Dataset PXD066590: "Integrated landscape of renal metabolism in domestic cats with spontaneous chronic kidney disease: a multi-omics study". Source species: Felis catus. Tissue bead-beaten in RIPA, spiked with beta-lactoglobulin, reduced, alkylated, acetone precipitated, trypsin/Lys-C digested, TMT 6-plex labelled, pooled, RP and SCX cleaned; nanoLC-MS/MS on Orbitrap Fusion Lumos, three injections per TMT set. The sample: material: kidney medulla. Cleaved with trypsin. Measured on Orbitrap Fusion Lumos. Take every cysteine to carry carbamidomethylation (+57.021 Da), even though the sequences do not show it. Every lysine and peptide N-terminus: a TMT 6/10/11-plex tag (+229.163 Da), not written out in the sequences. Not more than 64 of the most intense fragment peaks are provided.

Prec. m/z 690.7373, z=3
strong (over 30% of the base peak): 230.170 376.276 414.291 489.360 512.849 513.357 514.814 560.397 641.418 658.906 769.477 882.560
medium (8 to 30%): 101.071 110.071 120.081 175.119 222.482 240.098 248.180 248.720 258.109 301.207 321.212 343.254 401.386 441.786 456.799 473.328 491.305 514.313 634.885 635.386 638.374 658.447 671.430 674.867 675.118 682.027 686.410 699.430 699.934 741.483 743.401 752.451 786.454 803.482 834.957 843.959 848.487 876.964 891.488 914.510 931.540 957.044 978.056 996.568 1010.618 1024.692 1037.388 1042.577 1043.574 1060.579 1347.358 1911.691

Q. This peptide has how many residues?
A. Its length is 14 residues.

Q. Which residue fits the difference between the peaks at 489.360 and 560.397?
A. The interval measures 71.037 and matches alanine (A), residue mass 71.037.

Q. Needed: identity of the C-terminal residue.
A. Lysine [K].

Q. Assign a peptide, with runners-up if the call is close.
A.
* ALVQQLQEQNEALK (99%)

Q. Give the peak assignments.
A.
* 101.071 = immonium Q
* 230.170 = whole tag
* 240.098 = int. QE-H2O
* 258.109 = int. QE
* 301.207 = b1
* 376.276 = y1
* 414.291 = b2
* 489.360 = y2
* 513.357 = b3
* 560.397 = y3
* 641.418 = b4
* 671.430 = y4-H2O
* 741.483 = a5
* 752.451 = b5-NH3
* 769.477 = b5
* 786.454 = y5-NH3
* 803.482 = y5
* 882.560 = b6
* 914.510 = y6-NH3
* 931.540 = y6
* 1010.618 = b7
* 1042.577 = y7-H2O
* 1043.574 = y7-H2O isotope
* 1060.579 = y7